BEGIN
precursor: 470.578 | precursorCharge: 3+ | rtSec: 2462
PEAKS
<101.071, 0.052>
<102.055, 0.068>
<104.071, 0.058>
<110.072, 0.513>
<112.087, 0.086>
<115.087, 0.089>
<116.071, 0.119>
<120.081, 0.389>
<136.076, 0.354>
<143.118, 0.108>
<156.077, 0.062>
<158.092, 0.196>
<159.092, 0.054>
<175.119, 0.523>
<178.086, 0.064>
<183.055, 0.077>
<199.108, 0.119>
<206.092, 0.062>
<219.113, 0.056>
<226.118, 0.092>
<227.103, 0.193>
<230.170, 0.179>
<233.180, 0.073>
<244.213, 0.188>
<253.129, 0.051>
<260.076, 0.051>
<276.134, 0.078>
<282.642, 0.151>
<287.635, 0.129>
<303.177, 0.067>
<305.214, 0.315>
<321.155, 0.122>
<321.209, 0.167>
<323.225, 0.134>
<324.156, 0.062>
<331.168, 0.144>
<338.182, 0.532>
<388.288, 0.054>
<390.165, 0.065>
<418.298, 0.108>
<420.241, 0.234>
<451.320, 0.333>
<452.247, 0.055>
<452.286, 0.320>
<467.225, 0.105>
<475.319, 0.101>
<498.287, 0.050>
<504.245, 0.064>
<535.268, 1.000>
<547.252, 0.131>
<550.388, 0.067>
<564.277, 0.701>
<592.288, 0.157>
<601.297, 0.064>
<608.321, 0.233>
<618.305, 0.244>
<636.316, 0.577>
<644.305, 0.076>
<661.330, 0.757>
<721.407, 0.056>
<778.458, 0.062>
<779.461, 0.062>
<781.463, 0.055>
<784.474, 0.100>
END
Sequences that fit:
  (tmtpro)-DDTIPPEYR [high, 99%]
Mods: a TMTpro tag on the N-terminus
Bond coverage: 8 of 8
From protein: Calpastatin (CAST, P20810)
Residues: 611-619
Taxon: Homo sapiens
Observed mass: 1408.712 Da
Annotation: 102.055 (immonium E), 112.087 (immonium R-NH3), 136.076 (immonium Y), 158.092 (y1-NH3), 175.119 (y1), 199.108 (PE-CO internal), 227.103 (PE internal), 282.642 (y4++), 305.214 (whole tag), 321.155 (y2-NH3), 324.156 (PPE internal), 331.168 (y5++), 338.182 (y2), 390.165 (PEY internal), 420.241 (b1), 467.225 (y3), 535.268 (b2), 547.252 (y4-NH3), 564.277 (y4), 608.321 (a3), 618.305 (b3-H2O), 636.316 (b3), 644.305 (y5-NH3), 661.330 (y5)

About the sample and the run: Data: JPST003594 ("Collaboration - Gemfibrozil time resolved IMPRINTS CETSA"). Sample species: Homo sapiens. Sample conditions: strain: PC3; fraction: 18. Protease: trypsin. Spectra were recorded on Q Exactive using HCD fragmentation.